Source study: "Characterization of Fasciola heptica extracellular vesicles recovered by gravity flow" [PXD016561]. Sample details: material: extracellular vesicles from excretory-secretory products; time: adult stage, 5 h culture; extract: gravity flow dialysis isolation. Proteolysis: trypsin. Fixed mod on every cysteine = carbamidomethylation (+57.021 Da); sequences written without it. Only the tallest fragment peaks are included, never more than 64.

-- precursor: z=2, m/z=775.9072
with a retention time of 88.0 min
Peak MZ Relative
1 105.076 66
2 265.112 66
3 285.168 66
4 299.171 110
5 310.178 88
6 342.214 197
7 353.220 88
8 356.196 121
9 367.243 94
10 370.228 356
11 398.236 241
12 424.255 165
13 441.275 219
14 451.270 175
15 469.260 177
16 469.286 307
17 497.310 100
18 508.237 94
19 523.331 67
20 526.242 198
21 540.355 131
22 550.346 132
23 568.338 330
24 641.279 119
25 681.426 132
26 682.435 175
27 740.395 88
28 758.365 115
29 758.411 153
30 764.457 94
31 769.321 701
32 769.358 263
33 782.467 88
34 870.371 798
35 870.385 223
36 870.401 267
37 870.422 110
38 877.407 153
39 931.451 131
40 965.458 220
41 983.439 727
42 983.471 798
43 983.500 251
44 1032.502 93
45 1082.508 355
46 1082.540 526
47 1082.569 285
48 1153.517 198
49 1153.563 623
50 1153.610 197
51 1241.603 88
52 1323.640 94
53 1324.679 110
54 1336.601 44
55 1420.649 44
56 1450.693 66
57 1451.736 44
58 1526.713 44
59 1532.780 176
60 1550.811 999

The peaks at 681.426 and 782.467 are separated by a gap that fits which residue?
That is a gap of 101.041, so it matches threonine (T) (residue mass 101.048).

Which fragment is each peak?
y2 310.178
y4 526.242
y5 641.279
y8 870.385
y9 983.471
y10 1082.540
y11 1153.563
y15 1451.736
b5 398.236
b6 469.286
b7 568.338
b8 681.426
b9 782.467
y4-H2O 508.237
y9-H2O 965.458
b6-H2O 451.270
b9-H2O 764.457
precursor 1550.811
GAGL internal 299.171

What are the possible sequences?
VGAGLAVLTGADESYK
Match probability: 99%

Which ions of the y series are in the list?
y2, y4, y5, y8, y9, y10, y11 and y15.

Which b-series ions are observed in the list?
b5, b6, b7, b8 and b9.

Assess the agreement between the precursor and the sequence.
Calculated m/z: 775.9067; error: +0.7 ppm.

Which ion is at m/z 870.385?
At m/z 870.385 the ion is y8, which denotes the last 8 residues (TGADESYK), charge 1+.